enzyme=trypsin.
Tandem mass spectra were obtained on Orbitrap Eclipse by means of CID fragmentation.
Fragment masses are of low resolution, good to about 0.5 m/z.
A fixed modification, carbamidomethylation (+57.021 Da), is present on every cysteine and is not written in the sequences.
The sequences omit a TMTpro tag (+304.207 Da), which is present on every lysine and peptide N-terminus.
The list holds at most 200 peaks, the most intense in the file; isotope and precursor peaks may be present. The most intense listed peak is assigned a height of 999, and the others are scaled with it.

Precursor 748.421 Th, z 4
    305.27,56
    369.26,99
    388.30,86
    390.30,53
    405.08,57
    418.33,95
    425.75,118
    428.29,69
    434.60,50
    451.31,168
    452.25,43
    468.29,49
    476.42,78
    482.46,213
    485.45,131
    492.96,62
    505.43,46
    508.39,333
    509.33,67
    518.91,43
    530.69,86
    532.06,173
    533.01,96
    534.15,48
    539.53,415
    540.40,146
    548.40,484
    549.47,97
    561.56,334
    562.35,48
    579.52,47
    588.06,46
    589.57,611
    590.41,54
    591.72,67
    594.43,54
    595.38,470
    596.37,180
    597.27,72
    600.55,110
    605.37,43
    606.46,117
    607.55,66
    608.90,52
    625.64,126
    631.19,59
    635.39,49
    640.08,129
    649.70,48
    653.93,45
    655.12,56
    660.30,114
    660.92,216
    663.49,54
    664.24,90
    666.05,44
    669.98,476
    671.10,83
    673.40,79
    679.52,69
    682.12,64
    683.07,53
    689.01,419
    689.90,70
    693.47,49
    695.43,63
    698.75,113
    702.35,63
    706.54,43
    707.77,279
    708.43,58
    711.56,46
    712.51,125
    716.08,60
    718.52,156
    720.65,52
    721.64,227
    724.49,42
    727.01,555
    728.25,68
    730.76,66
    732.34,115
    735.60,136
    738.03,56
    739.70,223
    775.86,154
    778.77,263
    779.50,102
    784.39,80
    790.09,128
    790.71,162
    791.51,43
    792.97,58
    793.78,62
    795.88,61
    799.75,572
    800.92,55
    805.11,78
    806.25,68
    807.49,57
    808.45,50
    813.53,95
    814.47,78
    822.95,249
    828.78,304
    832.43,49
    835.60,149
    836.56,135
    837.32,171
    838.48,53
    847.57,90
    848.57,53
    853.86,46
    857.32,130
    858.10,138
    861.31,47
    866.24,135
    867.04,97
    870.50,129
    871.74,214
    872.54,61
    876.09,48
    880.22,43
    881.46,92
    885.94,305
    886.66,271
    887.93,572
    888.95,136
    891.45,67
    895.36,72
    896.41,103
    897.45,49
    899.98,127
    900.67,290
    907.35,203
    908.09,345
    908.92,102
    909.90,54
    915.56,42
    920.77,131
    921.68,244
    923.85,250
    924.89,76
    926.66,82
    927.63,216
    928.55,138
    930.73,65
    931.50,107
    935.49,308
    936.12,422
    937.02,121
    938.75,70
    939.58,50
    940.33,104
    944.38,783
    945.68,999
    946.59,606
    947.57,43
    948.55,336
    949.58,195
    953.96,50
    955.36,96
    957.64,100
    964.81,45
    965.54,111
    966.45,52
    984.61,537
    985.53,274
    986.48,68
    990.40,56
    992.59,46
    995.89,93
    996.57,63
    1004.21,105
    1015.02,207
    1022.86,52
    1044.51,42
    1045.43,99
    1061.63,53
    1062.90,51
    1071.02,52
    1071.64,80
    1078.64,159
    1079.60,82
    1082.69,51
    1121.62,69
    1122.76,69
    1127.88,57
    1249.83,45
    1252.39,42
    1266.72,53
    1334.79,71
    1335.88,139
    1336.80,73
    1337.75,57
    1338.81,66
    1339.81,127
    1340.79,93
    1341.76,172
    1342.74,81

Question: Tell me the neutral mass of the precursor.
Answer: Computed: 2989.655 Da. Method: (m/z − 1.00728) × 4.

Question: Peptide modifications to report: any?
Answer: No, nothing to report.

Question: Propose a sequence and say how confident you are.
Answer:
#1 KIIVDTYGGWGAHGGGAFSGK (prob. 99%)

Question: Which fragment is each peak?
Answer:
b1++ 369.26
y1 451.31
y1 13C 452.25
b3++ 482.46
y2 508.39
y2 13C 509.33
b4++ 532.06
y9++ 561.56
b5++ 589.57
y3 595.38
y3 13C 596.37
y11++ 625.64
b6++ 640.08
b13+++ 669.98
b14+++ 689.01
y12++ 718.52
b7++ 721.64
b16+++ 727.01
b9++ 778.77
b18+++ 799.75
y5 813.53
b19+++ 828.78
y6 870.50
b10++ 871.74
b11++ 899.98
y7 927.63
y7 13C 928.55
b12++ 935.49
b3-H2O 945.68
b3-H2O 13C 946.59
y8 984.61
y8 13C 985.53
b13++ 1004.21
y9 1121.62
y11 1249.83

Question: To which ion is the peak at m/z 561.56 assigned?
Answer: m/z 561.56 is labelled y9++, which refers to the last 9 residues (HGGGAFSGK), charge 2+.

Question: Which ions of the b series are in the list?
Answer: b1, b3, b4, b5, b6, b7, b9, b10, b11, b12, b13, b14, b16, b18 and b19.

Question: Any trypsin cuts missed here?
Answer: Missed cleavages: 1; C-terminal to K1.

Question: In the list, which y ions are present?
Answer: y1, y2, y3, y5, y6, y7, y8, y9, y11 and y12.